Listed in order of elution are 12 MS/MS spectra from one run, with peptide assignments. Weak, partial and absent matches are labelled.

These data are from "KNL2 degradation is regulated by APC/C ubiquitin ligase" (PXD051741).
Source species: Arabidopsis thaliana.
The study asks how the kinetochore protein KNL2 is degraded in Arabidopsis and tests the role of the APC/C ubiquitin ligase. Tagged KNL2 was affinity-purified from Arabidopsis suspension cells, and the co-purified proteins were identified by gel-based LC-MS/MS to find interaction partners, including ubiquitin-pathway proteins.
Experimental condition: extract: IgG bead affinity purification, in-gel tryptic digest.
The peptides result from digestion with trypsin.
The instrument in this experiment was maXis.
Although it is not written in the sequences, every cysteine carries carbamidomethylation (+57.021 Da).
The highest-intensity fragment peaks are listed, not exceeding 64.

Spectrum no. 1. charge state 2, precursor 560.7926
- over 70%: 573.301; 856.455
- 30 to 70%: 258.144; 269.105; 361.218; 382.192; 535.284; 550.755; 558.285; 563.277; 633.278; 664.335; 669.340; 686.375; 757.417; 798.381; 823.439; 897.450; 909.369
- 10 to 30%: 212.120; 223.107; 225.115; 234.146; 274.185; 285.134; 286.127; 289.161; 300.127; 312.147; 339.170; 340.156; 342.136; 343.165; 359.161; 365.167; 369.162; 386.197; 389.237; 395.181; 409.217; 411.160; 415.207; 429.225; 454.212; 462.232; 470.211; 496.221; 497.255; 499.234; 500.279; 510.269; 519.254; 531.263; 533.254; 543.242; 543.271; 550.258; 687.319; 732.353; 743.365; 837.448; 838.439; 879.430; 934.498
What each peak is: 389.237 = y3 +LEK; 285.134 = b2 +HF; 470.211 = b4 +AN; 633.278 = b5 +Y; 732.353 = b6 +V; 258.144 = y2-H2O
What it could be:
1. HFANYVLEK (0.40)

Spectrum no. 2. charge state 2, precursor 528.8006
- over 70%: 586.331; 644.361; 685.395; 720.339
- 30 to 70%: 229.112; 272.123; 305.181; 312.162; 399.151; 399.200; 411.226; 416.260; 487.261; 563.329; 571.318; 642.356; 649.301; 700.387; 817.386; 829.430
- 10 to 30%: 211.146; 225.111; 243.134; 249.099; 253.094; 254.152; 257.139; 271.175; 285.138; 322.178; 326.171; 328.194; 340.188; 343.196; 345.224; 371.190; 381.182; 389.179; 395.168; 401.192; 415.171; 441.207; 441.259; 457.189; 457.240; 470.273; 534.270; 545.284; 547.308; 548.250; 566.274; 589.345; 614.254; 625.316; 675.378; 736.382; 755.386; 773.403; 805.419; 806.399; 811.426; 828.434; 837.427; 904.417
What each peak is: 305.181 = y3 +ASK; 547.308 = y5 +LE; 644.361 = y6 +P; 773.403 = y7 +E; 755.386 = y7-H2O
What it could be:
1. AIVEPLEASK (0.80)

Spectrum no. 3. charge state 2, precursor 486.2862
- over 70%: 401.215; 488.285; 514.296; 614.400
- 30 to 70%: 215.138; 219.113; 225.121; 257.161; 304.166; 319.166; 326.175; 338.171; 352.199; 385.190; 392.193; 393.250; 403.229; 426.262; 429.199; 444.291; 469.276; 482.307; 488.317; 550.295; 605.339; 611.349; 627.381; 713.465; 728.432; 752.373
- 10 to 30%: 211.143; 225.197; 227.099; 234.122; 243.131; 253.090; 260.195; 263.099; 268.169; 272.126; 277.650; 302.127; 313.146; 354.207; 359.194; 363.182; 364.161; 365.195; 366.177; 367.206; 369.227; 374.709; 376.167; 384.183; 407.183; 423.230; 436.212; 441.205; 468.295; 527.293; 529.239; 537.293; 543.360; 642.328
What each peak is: none made
What it could be: no confident match

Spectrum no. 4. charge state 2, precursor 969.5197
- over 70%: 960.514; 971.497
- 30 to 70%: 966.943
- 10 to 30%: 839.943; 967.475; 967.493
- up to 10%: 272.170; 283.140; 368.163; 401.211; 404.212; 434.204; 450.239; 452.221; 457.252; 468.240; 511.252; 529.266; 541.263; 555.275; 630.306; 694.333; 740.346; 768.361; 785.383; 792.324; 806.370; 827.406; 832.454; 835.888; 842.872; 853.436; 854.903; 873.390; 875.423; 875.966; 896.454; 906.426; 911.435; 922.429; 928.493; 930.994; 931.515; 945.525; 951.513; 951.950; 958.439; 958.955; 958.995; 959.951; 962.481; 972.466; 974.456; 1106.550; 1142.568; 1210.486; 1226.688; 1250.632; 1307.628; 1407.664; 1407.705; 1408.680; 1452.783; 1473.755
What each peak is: none made
What it could be: not identified

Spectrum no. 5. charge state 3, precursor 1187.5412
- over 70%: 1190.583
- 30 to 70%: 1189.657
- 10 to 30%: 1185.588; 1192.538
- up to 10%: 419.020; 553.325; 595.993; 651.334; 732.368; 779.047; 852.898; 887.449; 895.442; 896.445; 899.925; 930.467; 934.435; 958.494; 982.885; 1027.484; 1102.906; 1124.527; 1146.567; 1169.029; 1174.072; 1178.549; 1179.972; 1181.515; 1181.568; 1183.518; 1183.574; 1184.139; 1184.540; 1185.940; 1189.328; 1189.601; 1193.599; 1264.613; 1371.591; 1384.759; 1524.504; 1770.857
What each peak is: none made
What it could be: no confident match

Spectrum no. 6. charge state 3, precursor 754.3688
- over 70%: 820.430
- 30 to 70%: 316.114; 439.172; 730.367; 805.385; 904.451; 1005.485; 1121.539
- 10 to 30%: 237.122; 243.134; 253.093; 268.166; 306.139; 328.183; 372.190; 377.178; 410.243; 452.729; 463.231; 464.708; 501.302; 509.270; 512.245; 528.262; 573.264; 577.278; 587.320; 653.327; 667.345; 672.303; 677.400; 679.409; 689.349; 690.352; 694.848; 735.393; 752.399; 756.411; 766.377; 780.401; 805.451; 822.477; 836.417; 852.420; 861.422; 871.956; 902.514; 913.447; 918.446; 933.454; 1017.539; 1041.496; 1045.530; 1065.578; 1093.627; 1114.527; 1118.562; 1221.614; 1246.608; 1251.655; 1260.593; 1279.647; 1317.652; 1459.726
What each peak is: none made
What it could be: unknown

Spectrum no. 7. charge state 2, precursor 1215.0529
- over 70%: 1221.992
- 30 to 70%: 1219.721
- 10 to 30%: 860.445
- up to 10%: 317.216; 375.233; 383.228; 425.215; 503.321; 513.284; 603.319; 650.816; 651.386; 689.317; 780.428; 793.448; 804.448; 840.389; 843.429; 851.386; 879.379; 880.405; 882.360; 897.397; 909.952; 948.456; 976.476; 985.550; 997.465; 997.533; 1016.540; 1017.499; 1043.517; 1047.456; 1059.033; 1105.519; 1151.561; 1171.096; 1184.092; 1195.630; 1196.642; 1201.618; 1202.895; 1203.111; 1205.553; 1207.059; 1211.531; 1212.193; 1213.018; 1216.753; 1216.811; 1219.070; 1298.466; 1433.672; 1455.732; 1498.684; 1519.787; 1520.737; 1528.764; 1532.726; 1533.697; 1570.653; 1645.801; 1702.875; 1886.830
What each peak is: none made
What it could be: no peptide assigned

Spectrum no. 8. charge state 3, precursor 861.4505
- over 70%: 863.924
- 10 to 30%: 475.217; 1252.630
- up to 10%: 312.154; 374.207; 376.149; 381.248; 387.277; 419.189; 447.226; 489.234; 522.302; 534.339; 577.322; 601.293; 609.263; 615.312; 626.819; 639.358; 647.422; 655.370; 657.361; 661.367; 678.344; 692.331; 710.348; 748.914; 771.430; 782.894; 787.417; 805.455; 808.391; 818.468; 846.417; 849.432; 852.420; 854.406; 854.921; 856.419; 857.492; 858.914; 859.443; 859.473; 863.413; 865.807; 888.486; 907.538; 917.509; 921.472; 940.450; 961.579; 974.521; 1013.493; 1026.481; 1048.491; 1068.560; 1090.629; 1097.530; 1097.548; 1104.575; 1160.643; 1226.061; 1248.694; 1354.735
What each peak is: none made
What it could be: unassigned

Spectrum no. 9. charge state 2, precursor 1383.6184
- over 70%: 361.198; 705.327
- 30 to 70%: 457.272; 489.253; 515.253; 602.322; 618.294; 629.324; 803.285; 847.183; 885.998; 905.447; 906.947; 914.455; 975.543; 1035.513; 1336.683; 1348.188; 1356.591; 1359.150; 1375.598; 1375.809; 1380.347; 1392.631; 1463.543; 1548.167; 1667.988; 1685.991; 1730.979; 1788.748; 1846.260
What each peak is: none made
What it could be: unassigned

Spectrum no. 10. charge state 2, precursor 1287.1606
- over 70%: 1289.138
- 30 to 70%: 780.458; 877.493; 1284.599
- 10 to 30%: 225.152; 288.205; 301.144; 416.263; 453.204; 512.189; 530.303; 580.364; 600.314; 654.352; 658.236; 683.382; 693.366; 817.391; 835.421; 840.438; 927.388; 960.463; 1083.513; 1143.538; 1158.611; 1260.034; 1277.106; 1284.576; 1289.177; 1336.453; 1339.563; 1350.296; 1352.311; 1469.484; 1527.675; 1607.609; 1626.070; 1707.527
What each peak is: 288.205 = y2 +LR; 416.263 = y3 +Q; 530.303 = y4 +N; 693.366 = y5 +Y; 877.493 = y7 +LA; 1158.611 = b11-H2O
What it could be:
1. ELVSLYEAASIEDIYLAYNQLR (0.60)

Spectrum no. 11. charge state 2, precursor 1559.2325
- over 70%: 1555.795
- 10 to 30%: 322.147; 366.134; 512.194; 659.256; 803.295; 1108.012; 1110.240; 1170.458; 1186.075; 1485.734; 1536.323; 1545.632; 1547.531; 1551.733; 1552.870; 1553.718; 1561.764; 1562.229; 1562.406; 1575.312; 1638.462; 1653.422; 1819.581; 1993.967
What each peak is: none made
What it could be: unassigned

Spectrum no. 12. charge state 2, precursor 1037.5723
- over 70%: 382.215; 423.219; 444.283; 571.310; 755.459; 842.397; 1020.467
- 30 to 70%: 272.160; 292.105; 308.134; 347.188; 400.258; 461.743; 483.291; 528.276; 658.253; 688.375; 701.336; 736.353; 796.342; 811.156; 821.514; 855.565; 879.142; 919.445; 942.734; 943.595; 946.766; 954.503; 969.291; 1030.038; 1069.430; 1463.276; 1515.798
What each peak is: none made
What it could be: not identified